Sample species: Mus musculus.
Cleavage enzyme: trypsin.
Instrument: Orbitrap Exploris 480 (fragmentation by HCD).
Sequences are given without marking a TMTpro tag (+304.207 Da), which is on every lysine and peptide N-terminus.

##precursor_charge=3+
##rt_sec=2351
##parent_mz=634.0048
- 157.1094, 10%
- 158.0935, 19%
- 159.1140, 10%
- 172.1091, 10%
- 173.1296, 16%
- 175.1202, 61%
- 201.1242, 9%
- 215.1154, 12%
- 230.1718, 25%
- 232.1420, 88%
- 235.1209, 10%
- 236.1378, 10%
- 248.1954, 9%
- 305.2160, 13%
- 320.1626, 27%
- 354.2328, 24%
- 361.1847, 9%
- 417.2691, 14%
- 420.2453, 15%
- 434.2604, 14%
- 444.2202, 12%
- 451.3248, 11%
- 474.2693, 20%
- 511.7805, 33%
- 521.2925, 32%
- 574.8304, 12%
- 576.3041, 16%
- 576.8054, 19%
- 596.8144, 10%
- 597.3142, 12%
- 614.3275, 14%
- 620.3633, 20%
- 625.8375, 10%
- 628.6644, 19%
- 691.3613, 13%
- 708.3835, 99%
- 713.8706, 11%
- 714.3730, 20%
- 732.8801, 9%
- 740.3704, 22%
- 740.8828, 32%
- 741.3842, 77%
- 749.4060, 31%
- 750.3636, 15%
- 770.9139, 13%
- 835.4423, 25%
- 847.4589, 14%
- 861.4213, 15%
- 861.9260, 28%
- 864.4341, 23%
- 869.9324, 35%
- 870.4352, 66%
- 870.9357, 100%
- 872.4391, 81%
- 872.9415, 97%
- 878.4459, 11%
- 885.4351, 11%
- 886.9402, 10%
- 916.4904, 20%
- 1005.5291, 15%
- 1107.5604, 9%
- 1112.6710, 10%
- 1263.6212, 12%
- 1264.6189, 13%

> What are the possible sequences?
DTVEESARPHLEGR, secure, 99%

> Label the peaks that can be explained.
y1-H2O 157.1094
y1-NH3 158.0935
y1 175.1202
y2-NH3 215.1154
y2 232.1420
intact tag 305.2160
y3 361.1847
b1 420.2453
internal-ESAR 444.2202
y4 474.2693
y9²⁺ 511.7805
b2 521.2925
y10²⁺ 576.3041
y10²⁺ isotope 576.8054
b8²⁺ 596.8144
b8²⁺ isotope 597.3142
b3 620.3633
y6-NH3 691.3613
y6 708.3835
b10²⁺ 713.8706
y13²⁺ 740.8828
b4 749.4060
y7-NH3 847.4589
b5 878.4459
y9-NH3 1005.5291
y11-NH3 1263.6212
y11-NH3 isotope 1264.6189